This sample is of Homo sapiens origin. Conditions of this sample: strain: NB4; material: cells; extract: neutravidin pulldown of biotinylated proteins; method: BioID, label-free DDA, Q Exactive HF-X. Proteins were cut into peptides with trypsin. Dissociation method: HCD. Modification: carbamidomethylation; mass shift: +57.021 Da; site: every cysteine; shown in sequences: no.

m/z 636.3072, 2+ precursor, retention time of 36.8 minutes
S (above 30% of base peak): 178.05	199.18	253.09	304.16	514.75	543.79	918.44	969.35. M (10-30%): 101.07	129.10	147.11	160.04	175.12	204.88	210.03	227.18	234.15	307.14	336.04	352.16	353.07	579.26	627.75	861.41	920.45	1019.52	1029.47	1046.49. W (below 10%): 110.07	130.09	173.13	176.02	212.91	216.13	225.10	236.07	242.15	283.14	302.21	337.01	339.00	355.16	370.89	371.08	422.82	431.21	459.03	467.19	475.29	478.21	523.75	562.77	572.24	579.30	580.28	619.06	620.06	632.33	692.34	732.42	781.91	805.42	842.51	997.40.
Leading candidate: DHVDLLTGNCK
Assignment confidence: 99%
Mods: only the fixed ones | Theoretical neutral mass: 1270.5976 Da | Mass error: +1.8 ppm | Intensity explained: 23% | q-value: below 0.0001 | Source protein: Zinc finger and BTB domain-containing protein 39 (ZBTB39, O15060) | Location: 365-375 | Protein's organism: Homo sapiens | Residues whose order the peaks leave open: D1-H2, G8-N9
Peaks accounted for:
- immonium H, 110.07
- y1-H2O+, 129.10
- y1-NH3+, 130.09
- y1+, 147.11
- a2+, 225.10
- b2+, 253.09
- y2+, 307.14
- b3+, 352.16
- b4+, 467.19
- y4+, 478.21
- y5+, 579.26
- b5+, 580.28
- y6+, 692.34
- y7+, 805.42
- y8+, 920.45
- y9+, 1019.52
Likely also present: ILQGPCEQISK, charge 2, m/z 636.84; its peaks: b2+ 227.18, y2+ 234.15, y4+ 475.29, y7+ 861.41, y8+ 918.44, y9+ 1046.49